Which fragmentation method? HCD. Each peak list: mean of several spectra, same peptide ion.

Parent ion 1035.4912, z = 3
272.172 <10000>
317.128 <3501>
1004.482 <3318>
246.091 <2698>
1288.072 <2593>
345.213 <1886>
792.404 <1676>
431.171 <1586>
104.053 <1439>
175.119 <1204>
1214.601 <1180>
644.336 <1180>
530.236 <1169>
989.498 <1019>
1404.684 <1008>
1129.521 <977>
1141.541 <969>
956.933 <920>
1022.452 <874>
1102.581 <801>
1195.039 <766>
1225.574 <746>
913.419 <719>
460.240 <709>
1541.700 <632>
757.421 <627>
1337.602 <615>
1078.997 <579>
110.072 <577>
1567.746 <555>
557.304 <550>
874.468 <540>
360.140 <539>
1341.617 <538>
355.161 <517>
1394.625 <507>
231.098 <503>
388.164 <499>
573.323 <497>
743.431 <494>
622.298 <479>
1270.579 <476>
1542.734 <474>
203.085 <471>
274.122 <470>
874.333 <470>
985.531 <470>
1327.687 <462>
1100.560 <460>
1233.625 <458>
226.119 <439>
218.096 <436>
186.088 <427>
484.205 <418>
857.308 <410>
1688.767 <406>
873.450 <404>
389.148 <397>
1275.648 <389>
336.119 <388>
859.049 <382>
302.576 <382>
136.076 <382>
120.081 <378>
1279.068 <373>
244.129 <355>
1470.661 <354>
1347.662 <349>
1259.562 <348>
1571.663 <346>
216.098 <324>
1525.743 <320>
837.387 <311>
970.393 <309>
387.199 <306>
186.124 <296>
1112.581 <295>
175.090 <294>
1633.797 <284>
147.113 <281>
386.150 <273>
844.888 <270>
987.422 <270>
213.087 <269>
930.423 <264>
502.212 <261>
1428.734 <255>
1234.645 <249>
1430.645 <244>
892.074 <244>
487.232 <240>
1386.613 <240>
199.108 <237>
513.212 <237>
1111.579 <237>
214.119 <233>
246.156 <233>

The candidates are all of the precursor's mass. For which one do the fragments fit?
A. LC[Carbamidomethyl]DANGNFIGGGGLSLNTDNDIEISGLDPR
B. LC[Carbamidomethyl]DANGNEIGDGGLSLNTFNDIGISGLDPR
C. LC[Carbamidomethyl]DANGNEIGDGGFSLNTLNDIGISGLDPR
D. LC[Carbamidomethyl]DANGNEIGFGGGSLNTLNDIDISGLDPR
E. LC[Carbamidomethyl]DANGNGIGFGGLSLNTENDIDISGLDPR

D, sequence LC[Carbamidomethyl]DANGNEIGFGGGSLNTLNDIDISGLDPR. Counting the matched b and y ions gives 8 for A, 12 for B, 10 for C, 15 for D and 11 for E.

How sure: 99%
Peaks accounted for:
| m/z | ion |
|---|---|
| 120.08 | Imm-F |
| 175.12 | y1 |
| 272.17 | y2 |
| 274.12 | b2 |
| 387.20 | y3 |
| 389.15 | b3 |
| 557.30 | y5 |
| 644.34 | y6 |
| 757.42 | y7 |
| 857.31 | b8-NH3 |
| 874.33 | b8 |
| 970.39 | b9-NH3 |
| 985.53 | y9 |
| 987.42 | b9 |
| 1100.56 | y10 |
| 1214.60 | y11 |
| 1327.69 | y12 |
| 1428.73 | y13 |
| 1525.74 | y14-NH3 |